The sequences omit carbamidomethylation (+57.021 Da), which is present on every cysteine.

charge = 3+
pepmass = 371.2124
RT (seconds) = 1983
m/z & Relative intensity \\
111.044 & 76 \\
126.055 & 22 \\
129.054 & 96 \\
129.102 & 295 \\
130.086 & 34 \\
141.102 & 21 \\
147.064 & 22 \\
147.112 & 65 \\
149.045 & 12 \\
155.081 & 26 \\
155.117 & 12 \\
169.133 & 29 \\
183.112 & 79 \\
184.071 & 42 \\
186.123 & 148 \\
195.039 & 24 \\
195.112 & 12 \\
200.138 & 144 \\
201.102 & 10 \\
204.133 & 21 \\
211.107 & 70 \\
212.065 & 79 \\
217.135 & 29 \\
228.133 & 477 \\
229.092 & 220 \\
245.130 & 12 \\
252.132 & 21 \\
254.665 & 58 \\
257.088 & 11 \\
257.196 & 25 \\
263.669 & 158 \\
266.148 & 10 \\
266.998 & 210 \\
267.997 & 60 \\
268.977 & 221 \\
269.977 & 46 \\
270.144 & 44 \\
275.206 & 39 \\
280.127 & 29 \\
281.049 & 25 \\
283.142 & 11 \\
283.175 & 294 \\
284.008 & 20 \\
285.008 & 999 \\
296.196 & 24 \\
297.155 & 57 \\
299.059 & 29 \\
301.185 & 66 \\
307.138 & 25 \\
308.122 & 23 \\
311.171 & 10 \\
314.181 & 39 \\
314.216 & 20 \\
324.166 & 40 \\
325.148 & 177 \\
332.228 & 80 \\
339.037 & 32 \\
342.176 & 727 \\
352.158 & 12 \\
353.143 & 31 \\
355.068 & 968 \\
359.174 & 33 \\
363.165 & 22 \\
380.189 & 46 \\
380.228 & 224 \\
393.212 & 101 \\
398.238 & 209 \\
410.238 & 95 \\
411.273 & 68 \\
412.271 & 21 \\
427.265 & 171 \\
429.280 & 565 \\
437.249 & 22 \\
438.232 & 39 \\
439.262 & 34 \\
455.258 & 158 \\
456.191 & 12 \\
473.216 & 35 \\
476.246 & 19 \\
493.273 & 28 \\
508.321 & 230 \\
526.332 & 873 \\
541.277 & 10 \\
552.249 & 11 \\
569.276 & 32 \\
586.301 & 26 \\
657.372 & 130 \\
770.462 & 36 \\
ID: INNLMPPGKK, probability 99%
Modifications: none
Share of listed intensity explained: 51%
Backbone bonds with an ion: 8 of 9
Protein match: Arginine-hydroxylase NDUFAF5, mitochondrial (NDUFAF5, Q5TEU4)
Protein positions: 334-343
Measured neutral mass: 1110.615 Da
Residues whose order the peaks leave open: I1-N2
Peak labels: 129.102 (y1-H2O) | 130.086 (y1-NH3) | 147.112 (y1) | 200.138 (a2) | 211.107 (b2-NH3) | 228.133 (b2) | 252.132 (int. PPG) | 257.196 (y2-H2O) | 263.669 (y5^2) | 275.206 (y2) | 283.175 (int. PGK) | 314.181 (a3) | 314.216 (y3-H2O) | 324.166 (b3-H2O) | 325.148 (b3-NH3) | 332.228 (y3) | 342.176 (b3) | 359.174 (int. NLM) | 380.228 (int. PPGK) | 411.273 (y4-H2O) | 427.265 (a4) | 429.280 (y4) | 437.249 (b4-H2O) | 438.232 (b4-NH3) | 455.258 (b4) | 473.216 (int. NNLM) | 526.332 (y5) | 569.276 (b5-NH3) | 586.301 (b5) | 657.372 (y6) | 770.462 (y7)

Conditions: The sample originates from Homo sapiens. The peptides result from digestion with trypsin. Fragmentation was done with HCD.